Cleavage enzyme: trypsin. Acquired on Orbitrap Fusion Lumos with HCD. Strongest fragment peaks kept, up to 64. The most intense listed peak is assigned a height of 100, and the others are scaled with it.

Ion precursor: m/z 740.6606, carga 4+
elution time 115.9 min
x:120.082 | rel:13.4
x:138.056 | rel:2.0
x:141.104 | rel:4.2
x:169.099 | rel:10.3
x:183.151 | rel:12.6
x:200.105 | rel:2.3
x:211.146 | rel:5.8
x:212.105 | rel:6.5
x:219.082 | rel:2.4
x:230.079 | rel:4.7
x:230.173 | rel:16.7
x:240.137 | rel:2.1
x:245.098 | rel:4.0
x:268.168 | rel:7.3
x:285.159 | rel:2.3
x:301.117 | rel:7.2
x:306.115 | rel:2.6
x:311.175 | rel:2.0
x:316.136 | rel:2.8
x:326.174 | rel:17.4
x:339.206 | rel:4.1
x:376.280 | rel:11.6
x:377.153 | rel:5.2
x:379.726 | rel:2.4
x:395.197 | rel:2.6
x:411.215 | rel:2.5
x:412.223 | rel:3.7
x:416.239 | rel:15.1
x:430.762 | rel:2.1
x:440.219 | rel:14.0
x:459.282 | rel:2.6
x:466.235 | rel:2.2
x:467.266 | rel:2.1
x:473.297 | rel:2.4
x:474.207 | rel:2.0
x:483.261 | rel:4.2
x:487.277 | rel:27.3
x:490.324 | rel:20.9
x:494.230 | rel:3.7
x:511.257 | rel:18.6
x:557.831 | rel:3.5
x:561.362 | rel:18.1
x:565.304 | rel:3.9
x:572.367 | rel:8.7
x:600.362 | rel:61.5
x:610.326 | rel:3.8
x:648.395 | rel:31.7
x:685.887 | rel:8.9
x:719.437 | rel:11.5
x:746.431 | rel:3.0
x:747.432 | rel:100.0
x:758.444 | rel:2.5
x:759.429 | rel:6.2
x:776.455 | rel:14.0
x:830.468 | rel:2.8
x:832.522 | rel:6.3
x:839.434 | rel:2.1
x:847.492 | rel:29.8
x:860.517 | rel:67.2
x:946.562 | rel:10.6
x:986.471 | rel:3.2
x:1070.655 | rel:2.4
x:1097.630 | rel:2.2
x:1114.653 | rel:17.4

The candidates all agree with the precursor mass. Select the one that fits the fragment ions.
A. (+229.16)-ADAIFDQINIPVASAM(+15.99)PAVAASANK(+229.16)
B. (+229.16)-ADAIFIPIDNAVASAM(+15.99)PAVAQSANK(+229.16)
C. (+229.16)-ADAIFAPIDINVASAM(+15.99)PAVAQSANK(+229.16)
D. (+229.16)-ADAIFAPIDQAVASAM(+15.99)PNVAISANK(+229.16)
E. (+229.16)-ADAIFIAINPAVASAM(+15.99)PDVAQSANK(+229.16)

B; (+229.16)-ADAIFIPIDNAVASAM(+15.99)PAVAQSANK(+229.16). b and y ions that find a matching peak: 9 for A, 15 for B, 13 for C, 9 for D and 12 for E.

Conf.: near certain, 99%
Fragment annotation: 376.280 y1, 490.324 y2, 561.362 y3, 648.395 y4, 776.455 y5, 847.492 y6, 946.562 y7, 1114.653 y9, 557.831 y9^2+, 416.239 b2, 487.277 b3, 600.362 b4, 747.432 b5, 860.517 b6, 1070.655 b8, 473.297 y2-17, 758.444 y5-18, 759.429 y5-17, 379.726 y5-18^2+, 830.468 y6-17, 1097.630 y9-17, 459.282 a3, 572.367 a4, 719.437 a5, 832.522 a6, 141.104 int(PA-28), 169.099 int(PA), 183.151 int(IP-28), 200.105 int(AQ), 211.146 int(IP), 219.082 int(AM(+15.99)), 230.079 int(DN), 245.098 int(M(+15.99)P), 268.168 int(PAV), 285.159 int(NAV), 301.117 int(DNA), 306.115 int(SAM(+15.99)), 316.136 int(AM(+15.99)P), 326.174 int(PID), 339.206 int(PAVA), 377.153 int(ASAM(+15.99)), 440.219 int(PIDN), 467.266 int(PAVAQ), 511.257 int(PIDNA), 610.326 int(PIDNAV), 120.082 imm(F), 230.173 whole tag